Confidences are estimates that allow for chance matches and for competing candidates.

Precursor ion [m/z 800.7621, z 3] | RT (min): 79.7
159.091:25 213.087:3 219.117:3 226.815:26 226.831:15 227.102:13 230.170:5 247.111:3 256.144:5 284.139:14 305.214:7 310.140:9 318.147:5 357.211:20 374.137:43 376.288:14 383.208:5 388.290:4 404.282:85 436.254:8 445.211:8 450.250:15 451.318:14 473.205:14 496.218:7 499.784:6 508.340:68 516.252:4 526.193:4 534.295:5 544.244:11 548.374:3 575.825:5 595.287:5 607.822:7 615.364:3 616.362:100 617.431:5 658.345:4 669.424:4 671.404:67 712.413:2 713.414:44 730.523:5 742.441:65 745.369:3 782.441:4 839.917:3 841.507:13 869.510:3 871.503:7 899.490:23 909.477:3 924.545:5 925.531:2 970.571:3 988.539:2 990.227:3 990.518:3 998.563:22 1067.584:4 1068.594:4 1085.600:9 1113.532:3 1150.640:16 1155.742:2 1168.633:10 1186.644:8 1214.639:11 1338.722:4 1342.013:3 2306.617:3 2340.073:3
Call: [TMTpro]-VPDPWVSTPEM[Oxidation]VAYGK[TMTpro]
Match probability: 99%
Modified residues: a TMTpro tag on the N-terminus, oxidation on M11 and a TMTpro tag on K16
Elemental formula: C98[13C]14H172N20[15N]4O31S
Theoretical neutral mass: 2399.2692 Da
Error: -2.0 ppm
Intensity explained: 81%
Backbone bonds with an ion: 13 of 15
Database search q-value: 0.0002
Source protein: Cytochrome c domain-containing protein (Bd0284, Q6MR17)
Order taken from the database: P2-D3, P9-E10
Matched peaks: 159.091 -> W immonium, 213.087 -> PD internal, 219.117 -> M[Oxidation]V-CO internal, 227.102 -> PE internal, 247.111 -> M[Oxidation]V internal, 256.144 -> PW-CO internal, 284.139 -> PW internal, 305.214 -> whole tag, 310.140 -> PDP internal, 318.147 -> M[Oxidation]VA internal, 374.137 -> PEM[Oxidation] internal, 376.288 -> a1, 383.208 -> PWV internal, 404.282 -> b1, 451.318 -> y1, 473.205 -> PEM[Oxidation]V internal, 496.218 -> PDPW internal, 508.340 -> y2, 544.244 -> PEM[Oxidation]VA internal, 575.825 -> y8-CH4SO(2+), 595.287 -> PDPWV internal, 607.822 -> y8(2+), 616.362 -> b3, 658.345 -> y9(2+), 671.404 -> y3, 713.414 -> b4, 742.441 -> y4, 841.507 -> y5, 871.503 -> a5, 899.490 -> b5, 924.545 -> y6-CH4SO, 970.571 -> a6, 988.539 -> y6, 998.563 -> b6, 1067.584 -> b7-H2O, 1068.594 -> b7-H2O iso1, 1085.600 -> b7, 1150.640 -> y8-CH4SO, 1168.633 -> b8-H2O, 1186.644 -> b8, 1214.639 -> y8, 1338.722 -> y10-CH4SO

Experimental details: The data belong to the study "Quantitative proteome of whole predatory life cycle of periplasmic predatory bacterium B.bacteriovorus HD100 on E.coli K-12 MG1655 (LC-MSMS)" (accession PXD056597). The sample was obtained from Bdellovibrio bacteriovorus HD100. The proteins underwent trypsin digestion. Measured on Orbitrap Fusion Lumos.